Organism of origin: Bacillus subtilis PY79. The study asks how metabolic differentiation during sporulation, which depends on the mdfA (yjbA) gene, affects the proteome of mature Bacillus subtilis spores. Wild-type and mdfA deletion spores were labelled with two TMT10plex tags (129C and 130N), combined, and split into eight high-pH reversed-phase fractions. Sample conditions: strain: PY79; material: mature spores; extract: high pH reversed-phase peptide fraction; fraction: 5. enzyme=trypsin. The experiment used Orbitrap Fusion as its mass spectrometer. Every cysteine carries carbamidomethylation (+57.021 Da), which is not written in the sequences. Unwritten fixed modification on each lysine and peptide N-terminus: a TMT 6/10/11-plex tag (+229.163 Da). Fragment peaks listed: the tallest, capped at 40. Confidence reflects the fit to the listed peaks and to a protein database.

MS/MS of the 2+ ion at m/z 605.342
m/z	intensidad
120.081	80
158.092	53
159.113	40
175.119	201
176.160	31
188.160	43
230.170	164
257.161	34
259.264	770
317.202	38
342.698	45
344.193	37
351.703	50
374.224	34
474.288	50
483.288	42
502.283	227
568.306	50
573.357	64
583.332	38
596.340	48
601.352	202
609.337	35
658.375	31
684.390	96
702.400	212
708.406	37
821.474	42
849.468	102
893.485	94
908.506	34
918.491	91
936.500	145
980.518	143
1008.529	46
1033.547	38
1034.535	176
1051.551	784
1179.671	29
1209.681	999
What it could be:
1) SGQVTFSVR (confidence 99%)
Mods: only the fixed ones; Chemical formula: C50[13C]4H89N14[15N]O16; Calculated mass: 1208.6716 Da; Explained intensity: 57%; Bonds covered: 8 of 8; Neutral mass: 1208.669 Da; Residues the ladder does not order: none
Peaks accounted for: 120.081: F immonium; 158.092: y1-NH3; 175.119: y1; 230.170: cleaved tag; 257.161: y2-NH3; 317.202: b1; 344.193: y3-NH3; 374.224: b2; 474.288: a3; 502.283: b3; 573.357: a4; 596.340: precursor-H2O^2; 601.352: b4; 609.337: y5; 684.390: b5-H2O; 702.400: b5; 708.406: y6; 821.474: a6; 849.468: b6; 893.485: y8; 908.506: a7; 918.491: b7-H2O; 936.500: b7; 1209.681: precursor